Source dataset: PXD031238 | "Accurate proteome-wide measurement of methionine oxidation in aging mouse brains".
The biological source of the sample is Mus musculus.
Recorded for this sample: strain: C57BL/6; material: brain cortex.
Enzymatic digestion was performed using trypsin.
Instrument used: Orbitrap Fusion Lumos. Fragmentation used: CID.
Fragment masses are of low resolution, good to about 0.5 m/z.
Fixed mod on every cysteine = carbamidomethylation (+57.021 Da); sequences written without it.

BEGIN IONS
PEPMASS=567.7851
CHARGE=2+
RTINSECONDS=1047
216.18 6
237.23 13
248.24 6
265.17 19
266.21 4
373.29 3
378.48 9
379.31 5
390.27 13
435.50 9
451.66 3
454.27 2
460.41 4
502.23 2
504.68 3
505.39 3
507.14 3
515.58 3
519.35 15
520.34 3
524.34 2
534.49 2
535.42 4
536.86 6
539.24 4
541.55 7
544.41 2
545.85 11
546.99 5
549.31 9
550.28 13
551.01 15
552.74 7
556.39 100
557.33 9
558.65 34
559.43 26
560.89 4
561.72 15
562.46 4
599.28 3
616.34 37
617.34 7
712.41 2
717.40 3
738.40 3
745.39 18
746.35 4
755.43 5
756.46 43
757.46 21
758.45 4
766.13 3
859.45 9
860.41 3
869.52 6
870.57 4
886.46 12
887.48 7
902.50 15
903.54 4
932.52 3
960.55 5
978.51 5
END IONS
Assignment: SQFRPENTR, probability 99%
Error: -1.9 ppm | Intensity explained: 29% | Bonds covered: 6 of 8 | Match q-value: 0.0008 | Species: Mus musculus | Measured neutral mass: 1133.556 Da
Assigned peaks:
* 216.18 = b2
* 390.27 = y3
* 519.35 = b4 or y4
* 524.34 = y8²⁺
* 558.65 = prec-H2O²⁺
* 616.34 = y5
* 617.34 = y5 iso1
* 717.40 = a6
* 745.39 = b6
* 746.35 = b6 iso1
* 755.43 = y6-NH3
* 859.45 = b7
* 860.41 = b7 iso1
* 902.50 = y7-NH3
* 903.54 = y7-NH3 iso1
* 932.52 = a8
* 960.55 = b8